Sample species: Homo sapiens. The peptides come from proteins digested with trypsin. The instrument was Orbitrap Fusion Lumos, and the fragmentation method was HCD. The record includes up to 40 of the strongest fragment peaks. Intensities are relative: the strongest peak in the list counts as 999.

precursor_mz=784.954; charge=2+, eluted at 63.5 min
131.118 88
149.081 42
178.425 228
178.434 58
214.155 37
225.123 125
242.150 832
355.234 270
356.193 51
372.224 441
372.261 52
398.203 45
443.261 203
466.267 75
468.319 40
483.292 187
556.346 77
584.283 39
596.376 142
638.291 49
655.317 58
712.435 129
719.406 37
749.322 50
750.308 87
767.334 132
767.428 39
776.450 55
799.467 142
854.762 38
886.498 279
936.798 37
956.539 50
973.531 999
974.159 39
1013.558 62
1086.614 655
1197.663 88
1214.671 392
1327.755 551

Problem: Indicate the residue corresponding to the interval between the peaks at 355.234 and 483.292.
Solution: A residue mass of 128.059, that of glutamine (Q), matches the observed gap of 128.058.

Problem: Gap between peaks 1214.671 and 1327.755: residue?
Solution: The peaks are 113.084 apart, matching leucine or isoleucine (L/I) with residue mass 113.084.

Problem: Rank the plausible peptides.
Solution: LQLQISSSGVIAPGAK
Estimated probability: 99%

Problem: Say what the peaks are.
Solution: 372.224 y4, 443.261 y5, 556.346 y6, 712.435 y8, 799.467 y9, 886.498 y10, 973.531 y11, 1086.614 y12, 1214.671 y13, 1327.755 y14, 242.150 b2, 355.234 b3, 483.292 b4, 596.376 b5, 1013.558 b10, 719.406 y15-H2O++, 225.123 b2-NH3, 466.267 b4-NH3, 214.155 a2

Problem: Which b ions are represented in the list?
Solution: b2, b3, b4, b5 and b10.